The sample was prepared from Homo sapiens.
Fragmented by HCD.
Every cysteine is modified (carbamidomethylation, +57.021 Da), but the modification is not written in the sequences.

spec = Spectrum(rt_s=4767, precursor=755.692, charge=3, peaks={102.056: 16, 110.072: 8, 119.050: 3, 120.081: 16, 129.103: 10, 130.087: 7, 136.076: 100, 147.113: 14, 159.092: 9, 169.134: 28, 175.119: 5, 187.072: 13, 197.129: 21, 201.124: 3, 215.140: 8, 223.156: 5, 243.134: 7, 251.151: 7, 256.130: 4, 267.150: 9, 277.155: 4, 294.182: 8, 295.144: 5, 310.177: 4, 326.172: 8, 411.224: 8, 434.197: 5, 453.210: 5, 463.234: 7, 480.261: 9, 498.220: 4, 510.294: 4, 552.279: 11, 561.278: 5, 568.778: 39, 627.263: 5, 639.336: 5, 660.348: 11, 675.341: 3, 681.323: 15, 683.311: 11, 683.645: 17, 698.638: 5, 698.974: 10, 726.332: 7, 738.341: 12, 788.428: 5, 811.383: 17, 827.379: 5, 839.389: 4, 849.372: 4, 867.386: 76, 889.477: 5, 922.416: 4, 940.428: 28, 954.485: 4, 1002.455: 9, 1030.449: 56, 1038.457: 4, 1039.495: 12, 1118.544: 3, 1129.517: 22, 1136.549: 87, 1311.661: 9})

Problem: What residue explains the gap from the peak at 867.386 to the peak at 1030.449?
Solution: Spacing 163.063 -> tyrosine (Y), residue mass 163.063.

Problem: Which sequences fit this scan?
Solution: HISDVEGEYVPVEGDEVTYK - 99%

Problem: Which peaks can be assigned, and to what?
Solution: imm E 102.056; imm H 110.072; y(1)-H2O 129.103; y(1)-NH3 130.087; imm Y 136.076; y(1) 147.113; internal VP-CO 169.134; internal EG 187.072; internal VP 197.129; internal IS 201.124; a(2) 223.156; b(2) 251.151; y(2) 310.177; internal PVE 326.172; y(3) 411.224; b(8)^2 434.197; b(4) 453.210; internal PVEGD 498.220; y(4) 510.294; b(5) 552.279; y(10)^2 568.778; internal PVEGDE 627.263; y(5) 639.336; b(6) 681.323; b(7) 738.341; y(7) 811.383; a(8) 839.389; b(8)-H2O 849.372; b(8) 867.386; y(8)-H2O 922.416; y(8) 940.428; a(9) 1002.455; b(9) 1030.449; y(9) 1039.495; y(10)-H2O 1118.544; b(10) 1129.517; y(10) 1136.549

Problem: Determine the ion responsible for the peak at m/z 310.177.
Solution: The ion observed at m/z 310.177 is y(2). It represents the last 2 residues (YK), charge 1+.

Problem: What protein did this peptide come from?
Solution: Calcium-regulated heat-stable protein 1 (CARHSP1, Q9Y2V2), residues 91 to 110.